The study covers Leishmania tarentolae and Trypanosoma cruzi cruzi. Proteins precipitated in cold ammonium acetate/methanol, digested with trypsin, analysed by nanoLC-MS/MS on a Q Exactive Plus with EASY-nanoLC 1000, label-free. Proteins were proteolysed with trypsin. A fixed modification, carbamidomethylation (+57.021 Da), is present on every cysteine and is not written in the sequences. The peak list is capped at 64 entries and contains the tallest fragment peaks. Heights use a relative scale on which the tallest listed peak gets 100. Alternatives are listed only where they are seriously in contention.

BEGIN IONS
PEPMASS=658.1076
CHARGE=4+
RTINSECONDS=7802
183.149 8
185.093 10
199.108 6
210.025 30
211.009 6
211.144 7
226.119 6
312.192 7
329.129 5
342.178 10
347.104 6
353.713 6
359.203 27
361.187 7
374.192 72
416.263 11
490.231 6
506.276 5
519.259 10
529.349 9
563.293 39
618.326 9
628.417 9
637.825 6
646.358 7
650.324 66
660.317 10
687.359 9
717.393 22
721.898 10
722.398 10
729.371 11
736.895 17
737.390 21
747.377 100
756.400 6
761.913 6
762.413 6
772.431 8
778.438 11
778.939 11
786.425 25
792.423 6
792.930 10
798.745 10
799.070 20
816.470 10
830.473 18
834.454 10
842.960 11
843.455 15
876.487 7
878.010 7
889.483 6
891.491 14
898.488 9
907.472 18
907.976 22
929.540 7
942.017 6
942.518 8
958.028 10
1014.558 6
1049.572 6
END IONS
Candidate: VVKGFDAVEEIERVPLTPSGFPSR, 0.99
Mods: none; Formula: C119H189N31O36; Error: +3.9 ppm; Explained intensity: 69%; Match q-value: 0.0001; Precursor neutral mass: 2628.401 Da; Stretches of unproven order: V1-D6, E12-R13, P15-L16, P22-R24
Labelled peaks: 359.203 = y3, 506.276 = y4, 563.293 = y5, 650.324 = y6, 747.377 = y7, 374.192 = y7^2, 721.898 = y13^2, 778.438 = y14^2, 842.960 = y15^2, 907.472 = y16^2, 646.358 = b6, 717.393 = b7, 816.470 = b8, 736.895 = b13^2, 786.425 = b14^2, 891.491 = b16^2, 942.017 = b17^2, 342.178 = y3-NH3, 729.371 = y7-H2O, 834.454 = y15-NH3^2, 898.488 = y16-H2O^2, 183.149 = int. PL-CO, 185.093 = int. PS, 199.108 = int. TP, 211.144 = int. PL, 312.192 = int. PLT, 722.398 = y13^2 isotope, 737.390 = b13^2 isotope, 778.939 = y14^2 isotope, 843.455 = y15^2 isotope, 907.976 = y16^2 isotope, 942.518 = b17^2 isotope